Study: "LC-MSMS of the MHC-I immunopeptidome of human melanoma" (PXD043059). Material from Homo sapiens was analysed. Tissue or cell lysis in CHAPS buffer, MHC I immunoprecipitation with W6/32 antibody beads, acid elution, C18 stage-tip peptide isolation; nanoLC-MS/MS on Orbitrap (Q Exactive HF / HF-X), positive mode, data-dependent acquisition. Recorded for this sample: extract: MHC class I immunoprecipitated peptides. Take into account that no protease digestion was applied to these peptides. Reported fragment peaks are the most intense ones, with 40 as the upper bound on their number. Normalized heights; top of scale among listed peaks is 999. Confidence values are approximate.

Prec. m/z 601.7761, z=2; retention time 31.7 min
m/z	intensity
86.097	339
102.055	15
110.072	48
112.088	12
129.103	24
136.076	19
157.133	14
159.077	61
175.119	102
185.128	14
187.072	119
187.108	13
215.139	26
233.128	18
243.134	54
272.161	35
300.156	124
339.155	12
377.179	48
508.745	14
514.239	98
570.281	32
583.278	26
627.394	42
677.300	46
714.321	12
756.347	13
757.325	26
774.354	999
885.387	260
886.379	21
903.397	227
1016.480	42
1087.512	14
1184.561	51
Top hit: DAIEPYHSDR
Assignment confidence: high, 99%
Mods: none; Elemental formula: C51H75N15O19; Bonds covered: 8 of 9; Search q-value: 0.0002; Protein match: Ankyrin repeat domain-containing protein 11 (ANKRD11, Q6UB99); Residues whose order the peaks leave open: S8-D9
Peak annotations: 175.119: y1+, 377.179: y3+, 514.239: y4+, 677.300: y5+, 339.155: y5++, 774.354: y6+, 903.397: y7+, 1016.480: y8+, 508.745: y8++, 1087.512: y9+, 187.072: b2+, 300.156: b3+, 756.347: y6-H2O+, 757.325: y6-NH3+, 885.387: y7-H2O+, 159.077: a2+, 272.161: a3+, 157.133: AI-CO internal, 185.128: AI internal, 215.139: IE-CO internal, 243.134: IE internal, 86.097: imm. L/I, 102.055: imm. E, 110.072: imm. H, 112.088: imm. R-NH3, 136.076: imm. Y